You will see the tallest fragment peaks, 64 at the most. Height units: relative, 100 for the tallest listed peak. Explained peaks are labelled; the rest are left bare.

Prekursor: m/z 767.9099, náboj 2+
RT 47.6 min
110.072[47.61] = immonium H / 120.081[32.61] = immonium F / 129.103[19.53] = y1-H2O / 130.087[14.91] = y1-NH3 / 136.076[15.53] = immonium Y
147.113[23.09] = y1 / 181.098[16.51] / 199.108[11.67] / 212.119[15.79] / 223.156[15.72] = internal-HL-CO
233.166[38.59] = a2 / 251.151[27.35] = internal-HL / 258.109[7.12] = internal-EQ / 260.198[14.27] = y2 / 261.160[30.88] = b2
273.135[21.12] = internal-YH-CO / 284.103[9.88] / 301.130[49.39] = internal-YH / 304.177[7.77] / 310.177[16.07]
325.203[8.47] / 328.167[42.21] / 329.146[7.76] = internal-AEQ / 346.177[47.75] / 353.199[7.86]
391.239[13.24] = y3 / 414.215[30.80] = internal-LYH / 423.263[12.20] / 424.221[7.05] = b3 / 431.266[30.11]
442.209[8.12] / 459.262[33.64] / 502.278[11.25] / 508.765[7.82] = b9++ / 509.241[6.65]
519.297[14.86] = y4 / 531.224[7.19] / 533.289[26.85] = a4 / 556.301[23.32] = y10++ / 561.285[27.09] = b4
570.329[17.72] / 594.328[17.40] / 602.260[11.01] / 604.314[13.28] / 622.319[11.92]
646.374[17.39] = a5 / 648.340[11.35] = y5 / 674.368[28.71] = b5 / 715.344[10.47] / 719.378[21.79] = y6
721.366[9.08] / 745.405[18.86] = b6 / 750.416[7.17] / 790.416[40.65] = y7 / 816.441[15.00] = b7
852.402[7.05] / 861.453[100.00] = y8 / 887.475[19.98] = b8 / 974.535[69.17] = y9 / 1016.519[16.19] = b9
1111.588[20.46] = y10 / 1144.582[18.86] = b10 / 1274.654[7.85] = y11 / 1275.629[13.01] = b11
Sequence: FLYHLAAAEQMLK [99%]
Modifications: none | Formula: C72H111N17O18S | Precursor mass error: +2.5 ppm | Bonds covered: 11 of 12 | Neutral mass: 1533.805 Da

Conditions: Source organism: Homo sapiens. Fragmentation technique: HCD.